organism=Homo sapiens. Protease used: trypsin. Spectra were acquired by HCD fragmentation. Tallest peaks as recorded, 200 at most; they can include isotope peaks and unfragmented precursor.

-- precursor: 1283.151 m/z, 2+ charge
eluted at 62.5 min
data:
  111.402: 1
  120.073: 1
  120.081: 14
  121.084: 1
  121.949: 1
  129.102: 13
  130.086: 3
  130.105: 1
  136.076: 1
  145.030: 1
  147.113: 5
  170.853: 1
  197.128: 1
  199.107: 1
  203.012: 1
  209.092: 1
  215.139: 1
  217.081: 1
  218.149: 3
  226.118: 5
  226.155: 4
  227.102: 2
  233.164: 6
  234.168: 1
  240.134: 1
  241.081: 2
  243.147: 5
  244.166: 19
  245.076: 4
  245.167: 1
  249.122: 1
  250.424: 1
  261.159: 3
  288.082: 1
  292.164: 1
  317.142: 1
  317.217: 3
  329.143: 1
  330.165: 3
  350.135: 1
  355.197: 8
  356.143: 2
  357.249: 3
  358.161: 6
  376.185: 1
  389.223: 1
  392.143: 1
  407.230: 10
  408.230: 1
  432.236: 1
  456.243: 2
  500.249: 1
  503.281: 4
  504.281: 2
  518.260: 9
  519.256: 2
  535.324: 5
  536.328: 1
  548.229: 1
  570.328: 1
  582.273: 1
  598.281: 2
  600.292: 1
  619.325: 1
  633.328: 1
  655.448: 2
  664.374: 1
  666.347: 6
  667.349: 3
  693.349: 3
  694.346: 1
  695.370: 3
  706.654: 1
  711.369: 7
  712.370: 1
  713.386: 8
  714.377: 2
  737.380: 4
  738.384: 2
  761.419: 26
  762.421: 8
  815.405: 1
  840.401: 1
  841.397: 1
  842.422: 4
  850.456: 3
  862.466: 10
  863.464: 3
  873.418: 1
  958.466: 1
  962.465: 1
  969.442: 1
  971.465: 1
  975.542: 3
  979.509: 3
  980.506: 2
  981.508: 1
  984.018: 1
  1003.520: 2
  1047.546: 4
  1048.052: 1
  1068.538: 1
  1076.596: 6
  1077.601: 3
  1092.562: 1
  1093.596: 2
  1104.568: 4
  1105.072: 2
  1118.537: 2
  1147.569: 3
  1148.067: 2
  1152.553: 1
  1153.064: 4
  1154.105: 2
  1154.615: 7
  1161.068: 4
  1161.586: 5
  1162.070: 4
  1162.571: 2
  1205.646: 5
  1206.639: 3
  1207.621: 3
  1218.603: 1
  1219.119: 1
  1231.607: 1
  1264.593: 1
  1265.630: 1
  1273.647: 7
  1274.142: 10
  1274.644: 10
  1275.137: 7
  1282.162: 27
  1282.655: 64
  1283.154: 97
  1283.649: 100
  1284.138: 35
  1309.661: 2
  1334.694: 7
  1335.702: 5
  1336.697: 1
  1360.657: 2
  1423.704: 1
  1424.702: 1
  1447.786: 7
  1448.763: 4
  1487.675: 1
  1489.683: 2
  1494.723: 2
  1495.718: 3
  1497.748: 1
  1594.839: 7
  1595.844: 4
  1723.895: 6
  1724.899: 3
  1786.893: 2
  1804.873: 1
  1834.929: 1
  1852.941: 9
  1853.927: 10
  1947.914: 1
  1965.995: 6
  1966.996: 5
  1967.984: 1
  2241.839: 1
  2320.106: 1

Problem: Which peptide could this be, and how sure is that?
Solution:
#1 [+42.0106]-TDVNKIEEFLEETLTPEKYPK | 99%

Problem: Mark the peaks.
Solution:
* 120.081 = imm. F
* 121.084 = imm. F+i
* 129.102 = y1-18
* 130.086 = y1-17
* 130.105 = y1-18+i
* 136.076 = imm. Y
* 147.113 = y1
* 197.128 = TL-18 internal
* 199.107 = TP internal
* 209.092 = PE-18 internal
* 215.139 = TL internal
* 226.155 = y2-18
* 227.102 = PE internal
* 233.164 = FL-28 internal
* 234.168 = FL-28 internal+i
* 241.081 = b2-18
* 243.147 = NK internal
* 244.166 = y2
* 245.167 = y2+i
* 261.159 = FL internal
* 292.164 = KY internal
* 329.143 = DVN internal
* 330.165 = a3
* 355.197 = PEK internal
* 358.161 = b3
* 407.230 = y3
* 408.230 = y3+i
* 456.243 = TPEK internal
* 518.260 = PEKY internal
* 535.324 = y4
* 536.328 = y4+i
* 600.292 = b5
* 664.374 = y5
* 695.370 = b6-18
* 713.386 = b6
* 761.419 = y6
* 762.421 = y6+i
* 842.422 = b7
* 862.466 = y7
* 863.464 = y7+i
* 971.465 = b8
* 975.542 = y8
* 1047.546 = y17^2
* 1048.052 = y17^2+i
* 1076.596 = y9
* 1077.601 = y9+i
* 1104.568 = y18^2
* 1105.072 = y18^2+i
* 1118.537 = b9
* 1152.553 = b19-18^2
* 1153.064 = b19-17^2
* 1154.105 = y19^2
* 1161.586 = b19^2
* 1205.646 = y10
* 1206.639 = y10+i
* 1231.607 = b10
* 1283.154 = parent^2
* 1283.649 = parent^2+i
* 1334.694 = y11
* 1335.702 = y11+i
* 1336.697 = y11+2i
* 1360.657 = b11
* 1447.786 = y12
* 1489.683 = b12
* 1594.839 = y13
* 1595.844 = y13+i
* 1723.895 = y14
* 1724.899 = y14+i
* 1786.893 = b15-18
* 1804.873 = b15
* 1834.929 = y15-18
* 1852.941 = y15
* 1965.995 = y16
* 1966.996 = y16+i
* 1967.984 = y16+2i

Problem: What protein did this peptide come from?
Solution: Chloride intracellular channel protein 5 (CLIC5, Q9NZA1), residues 242 to 262.

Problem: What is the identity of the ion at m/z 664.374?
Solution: At m/z 664.374 the ion is y5, which denotes the last 5 residues (EKYPK), charge 1+.

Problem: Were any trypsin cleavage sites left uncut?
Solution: No cut occurred after K5 and K18, so the count is 2.